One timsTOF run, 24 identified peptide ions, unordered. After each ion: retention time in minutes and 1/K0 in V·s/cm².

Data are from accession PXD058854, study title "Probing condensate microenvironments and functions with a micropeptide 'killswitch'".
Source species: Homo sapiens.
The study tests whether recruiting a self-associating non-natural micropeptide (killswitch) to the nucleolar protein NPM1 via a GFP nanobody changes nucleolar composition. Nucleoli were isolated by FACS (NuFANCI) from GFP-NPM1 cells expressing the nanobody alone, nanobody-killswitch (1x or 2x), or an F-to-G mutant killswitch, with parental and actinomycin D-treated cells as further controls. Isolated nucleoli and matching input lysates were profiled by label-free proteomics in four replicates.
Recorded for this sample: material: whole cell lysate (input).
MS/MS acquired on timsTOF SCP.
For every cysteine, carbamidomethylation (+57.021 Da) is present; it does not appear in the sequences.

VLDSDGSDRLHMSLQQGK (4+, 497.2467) RT 25.7 min; 1/K0 = 0.821
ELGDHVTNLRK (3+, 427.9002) RT 15.5 min; 1/K0 = 0.721
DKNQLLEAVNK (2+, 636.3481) RT 24.9 min; 1/K0 = 0.931
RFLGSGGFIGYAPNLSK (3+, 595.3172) RT 40.6 min; 1/K0 = 0.864
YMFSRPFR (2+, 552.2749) RT 28.6 min; 1/K0 = 0.868
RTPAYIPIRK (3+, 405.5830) RT 18.7 min; 1/K0 = 0.721
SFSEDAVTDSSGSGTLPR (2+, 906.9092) RT 28.2 min; 1/K0 = 1.113
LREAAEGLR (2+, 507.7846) RT 13.8 min; 1/K0 = 0.869
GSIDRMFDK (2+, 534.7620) RT 24.0 min; 1/K0 = 0.843
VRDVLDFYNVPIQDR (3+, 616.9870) RT 42.4 min; 1/K0 = 0.824
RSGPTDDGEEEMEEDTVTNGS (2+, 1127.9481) RT 20.9 min; 1/K0 = 1.174
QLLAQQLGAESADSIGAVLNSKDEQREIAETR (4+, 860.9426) RT 46.6 min; 1/K0 = 1.085
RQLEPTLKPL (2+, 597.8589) RT 29.4 min; 1/K0 = 0.930
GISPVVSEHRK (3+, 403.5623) RT 13.0 min; 1/K0 = 0.693
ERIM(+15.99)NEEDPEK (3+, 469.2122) RT 11.5 min; 1/K0 = 0.765
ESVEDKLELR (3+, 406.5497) RT 25.8 min; 1/K0 = 0.714
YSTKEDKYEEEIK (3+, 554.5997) RT 15.5 min; 1/K0 = 0.837
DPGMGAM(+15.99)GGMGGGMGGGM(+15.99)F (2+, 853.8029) RT 43.0 min; 1/K0 = 1.057
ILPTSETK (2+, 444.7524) RT 15.3 min; 1/K0 = 0.798
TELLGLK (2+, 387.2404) RT 30.8 min; 1/K0 = 0.749
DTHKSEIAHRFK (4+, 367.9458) RT 11.2 min; 1/K0 = 0.697
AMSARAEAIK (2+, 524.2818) RT 13.1 min; 1/K0 = 0.886
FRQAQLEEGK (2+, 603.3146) RT 14.2 min; 1/K0 = 0.923
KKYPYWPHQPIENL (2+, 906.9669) RT 33.6 min; 1/K0 = 1.117